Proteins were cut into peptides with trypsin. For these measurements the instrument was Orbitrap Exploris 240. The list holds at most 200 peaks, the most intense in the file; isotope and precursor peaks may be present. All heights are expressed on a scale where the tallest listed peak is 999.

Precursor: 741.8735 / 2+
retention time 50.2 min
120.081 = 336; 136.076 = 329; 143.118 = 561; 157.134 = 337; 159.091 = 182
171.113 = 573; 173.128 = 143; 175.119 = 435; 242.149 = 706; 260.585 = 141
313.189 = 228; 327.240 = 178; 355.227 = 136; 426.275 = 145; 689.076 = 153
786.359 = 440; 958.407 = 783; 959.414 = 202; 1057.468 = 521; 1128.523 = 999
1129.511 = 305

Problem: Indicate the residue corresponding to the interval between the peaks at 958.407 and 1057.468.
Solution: The gap is 99.061, which matches valine (V), residue mass 99.068.

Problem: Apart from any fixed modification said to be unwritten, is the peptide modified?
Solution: Modifications to report: none.

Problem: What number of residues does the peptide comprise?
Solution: It has 13 residues.

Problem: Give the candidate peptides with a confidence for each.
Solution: AVAIAVGDWYFDR
Match confidence: confident, 99%

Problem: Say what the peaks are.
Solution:
- imm. F, 120.081
- imm. Y, 136.076
- a2, 143.118
- imm. W, 159.091
- b2, 171.113
- y1, 175.119
- b3, 242.149
- a4, 327.240
- b4, 355.227
- b5, 426.275
- y5, 786.359
- y7, 958.407
- y7 13C, 959.414
- y8, 1057.468
- y9, 1128.523

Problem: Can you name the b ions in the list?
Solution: b2, b3, b4 and b5.

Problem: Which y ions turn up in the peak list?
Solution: y1, y5, y7, y8 and y9.

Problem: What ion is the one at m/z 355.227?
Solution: Ion b4 is the peak at m/z 355.227: the first 4 residues (AVAI), charge 1+.

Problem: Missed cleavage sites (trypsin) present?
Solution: No missed cleavages.